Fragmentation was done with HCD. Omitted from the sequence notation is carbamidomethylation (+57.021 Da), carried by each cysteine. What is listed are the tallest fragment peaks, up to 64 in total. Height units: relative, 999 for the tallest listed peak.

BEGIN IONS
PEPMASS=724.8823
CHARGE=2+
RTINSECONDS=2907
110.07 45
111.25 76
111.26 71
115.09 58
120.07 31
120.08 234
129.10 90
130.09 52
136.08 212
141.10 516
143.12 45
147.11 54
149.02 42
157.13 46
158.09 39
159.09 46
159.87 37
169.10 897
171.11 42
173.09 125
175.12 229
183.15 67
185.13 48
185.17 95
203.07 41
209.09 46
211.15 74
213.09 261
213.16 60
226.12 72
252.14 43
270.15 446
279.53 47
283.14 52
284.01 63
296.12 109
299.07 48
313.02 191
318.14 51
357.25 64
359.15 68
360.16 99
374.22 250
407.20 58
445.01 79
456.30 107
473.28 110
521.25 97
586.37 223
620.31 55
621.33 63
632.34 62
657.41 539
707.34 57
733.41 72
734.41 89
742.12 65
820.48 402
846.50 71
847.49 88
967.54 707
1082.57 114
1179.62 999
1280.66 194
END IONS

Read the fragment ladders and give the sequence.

The 2+ precursor ion, m/z 724.8823, has neutral mass 1447.750 Da.

y series (read from the C-terminus; start 19.018, water plus a proton):
y1 175.12: +156.10 = R
y3 374.22: +199.10 = a gap, perhaps A + Q
y4 473.28: +99.06 = V
y5 586.37: +113.09 = L/I
y6 657.41: +71.04 = A
y7 820.48: +163.07 = Y
y8 967.54: +147.06 = F
y9 1082.57: +115.03 = D
y10 1179.62: +97.05 = P
y11 1280.66: +101.04 = T
Delta mass, final y ion to intact peptide (MH+): 168.10 = a gap, perhaps A + P

Take a proton (1.007) as the start and read the b series from the N-terminus:
b2 169.10: +168.09 = a gap, perhaps A + P
b3 270.15: +101.05 = T

Result: <gap 168.09>TPDFYALV<gap 199.10>R, incomplete where a mass is shown. L = Leu or Ile.

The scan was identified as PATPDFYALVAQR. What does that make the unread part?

168.09: PA, 168.090 by calculation
199.10: AQ, 199.096 by calculation
Peptide mass: 1447.746 Da (calculated).

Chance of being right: 0.99
Assigned peaks:
imm(F): 120.08
imm(Y): 136.08
a2: 141.10
int VA-CO: 143.12
int AL-CO: 157.13
y1-NH3: 158.09
b2: 169.10
int VA: 171.11
int AT: 173.09
y1: 175.12
int AL: 185.13
int LV-CO: 185.17
int PD: 213.09
int LV: 213.16
b3-H2O: 252.14
b3: 270.15
int PDF: 360.16
y3: 374.22
y4: 473.28
y5: 586.37
y6: 657.41
int PDFYAL: 707.34
y7: 820.48
y8: 967.54
y9: 1082.57
y10: 1179.62
y11: 1280.66